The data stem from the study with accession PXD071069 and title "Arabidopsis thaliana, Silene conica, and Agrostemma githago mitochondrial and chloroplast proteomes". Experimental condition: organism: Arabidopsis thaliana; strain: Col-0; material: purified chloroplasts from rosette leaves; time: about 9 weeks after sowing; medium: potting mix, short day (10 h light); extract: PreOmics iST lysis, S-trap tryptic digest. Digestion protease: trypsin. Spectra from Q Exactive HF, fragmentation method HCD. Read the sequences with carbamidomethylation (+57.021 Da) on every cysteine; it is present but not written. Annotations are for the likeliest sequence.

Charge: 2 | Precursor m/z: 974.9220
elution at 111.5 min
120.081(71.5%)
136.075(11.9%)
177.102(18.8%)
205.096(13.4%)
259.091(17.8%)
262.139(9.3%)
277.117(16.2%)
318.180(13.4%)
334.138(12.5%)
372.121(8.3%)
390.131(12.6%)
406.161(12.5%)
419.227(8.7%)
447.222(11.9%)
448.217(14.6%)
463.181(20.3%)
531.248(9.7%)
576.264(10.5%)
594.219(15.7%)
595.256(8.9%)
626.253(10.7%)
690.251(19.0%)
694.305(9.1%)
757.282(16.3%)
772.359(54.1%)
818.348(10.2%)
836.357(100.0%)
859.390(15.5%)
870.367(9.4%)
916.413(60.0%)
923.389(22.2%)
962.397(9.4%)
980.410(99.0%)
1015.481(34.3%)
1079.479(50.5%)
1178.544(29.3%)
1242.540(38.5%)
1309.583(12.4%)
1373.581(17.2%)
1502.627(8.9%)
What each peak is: 120.081 immonium F; 136.075 immonium Y; 177.102 internal GF-CO; 205.096 internal GF; 259.091 internal EE; 262.139 y(2); 277.117 internal FE; 318.180 b(3); 334.138 internal GFE; 372.121 internal EEM-H2O; 390.131 internal EEM; 406.161 internal FEE; 419.227 a(4); 447.222 b(4); 448.217 y(3); 463.181 internal GFEE; 576.264 b(5); 595.256 y(4); 690.251 internal PGSM[Oxidation]WD; 772.359 y(7)-CH4SO; 818.348 y(7)-H2O; 836.357 y(7); 859.390 y(8)-CH4SO; 870.367 b(7); 916.413 y(9)-CH4SO; 923.389 y(8); 962.397 y(9)-H2O; 980.410 y(9); 1015.481 y(10)-CH4SO; 1079.479 y(10); 1178.544 y(11)-CH4SO; 1242.540 y(11); 1309.583 y(12)-CH4SO; 1373.581 y(12); 1502.627 y(13)
Suggested sequence: IGFEEMYVGSPGSM[Oxidation]WDK, near certain, 99%
Mods: oxidation on M14
Monoisotopic mass: 1947.8383 Da
Mass error: -4.5 ppm
Share of listed intensity explained: 93%
Bond coverage: 11 of 16
Order taken from the database: I1-F3, P11-S13, D16-K17